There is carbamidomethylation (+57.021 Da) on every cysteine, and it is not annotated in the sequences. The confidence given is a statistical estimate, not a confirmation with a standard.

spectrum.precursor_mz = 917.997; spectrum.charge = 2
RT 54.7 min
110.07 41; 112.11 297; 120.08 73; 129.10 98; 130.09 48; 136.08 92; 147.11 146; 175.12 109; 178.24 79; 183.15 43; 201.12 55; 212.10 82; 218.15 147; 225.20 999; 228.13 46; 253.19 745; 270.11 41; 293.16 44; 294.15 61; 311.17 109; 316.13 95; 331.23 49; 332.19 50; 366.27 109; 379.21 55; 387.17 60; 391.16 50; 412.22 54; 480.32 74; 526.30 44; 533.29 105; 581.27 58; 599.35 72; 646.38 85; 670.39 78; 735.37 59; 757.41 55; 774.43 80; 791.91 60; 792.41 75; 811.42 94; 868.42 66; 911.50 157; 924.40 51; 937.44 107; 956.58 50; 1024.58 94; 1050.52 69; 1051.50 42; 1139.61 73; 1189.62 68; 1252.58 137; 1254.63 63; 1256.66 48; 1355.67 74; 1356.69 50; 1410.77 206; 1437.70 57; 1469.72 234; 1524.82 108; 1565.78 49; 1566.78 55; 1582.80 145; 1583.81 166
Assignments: 110.07 = Imm-H, 112.11 = a(1), 129.10 = y(1)-H2O, 130.09 = y(1)-NH3, 147.11 = y(1), 201.12 = y(2)-NH3, 218.15 = y(2), 225.20 = a(2), 228.13 = int LN, 253.19 = b(2), 331.23 = y(3), 366.27 = b(3), 379.21 = int IHQ, 480.32 = b(4), 533.29 = y(5), 646.38 = y(6), 735.37 = y(13)++, 757.41 = y(7)-NH3, 774.43 = y(7), 791.91 = y(14)++, 792.41 = y(14)++ isotope, 811.42 = b(7), 911.50 = y(8), 1024.58 = y(9), 1139.61 = y(10), 1189.62 = b(10), 1254.63 = y(11), 1355.67 = y(12), 1469.72 = y(13), 1565.78 = y(14)-NH3, 1566.78 = y(14)-NH3 isotope, 1582.80 = y(14), 1583.81 = y(14) isotope
Call: [Delta:H(2)C(2)]-LLLNTDDIHQISDLAK, probable
Mods: an acetaldehyde adduct on the N-terminus | Matched intensity: 67% | Cleavages seen: 13 of 15 | Observed mass: 1833.979 Da

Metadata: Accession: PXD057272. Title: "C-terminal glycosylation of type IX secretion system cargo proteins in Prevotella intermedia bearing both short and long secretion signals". Taxonomy: Prevotella intermedia ATCC 25611 = DSM 20706. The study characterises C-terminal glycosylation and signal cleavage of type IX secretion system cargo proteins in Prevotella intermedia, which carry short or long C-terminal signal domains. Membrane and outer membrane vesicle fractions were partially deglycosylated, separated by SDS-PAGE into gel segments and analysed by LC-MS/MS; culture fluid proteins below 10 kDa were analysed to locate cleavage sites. Recorded for this sample: strain: ATCC 25611; medium: brain-heart infusion and tryptic soy broth with hemin, vitamin K and cysteine; time: 24 h growth. Proteolytic enzyme: trypsin. Instrument used: Orbitrap Fusion Lumos.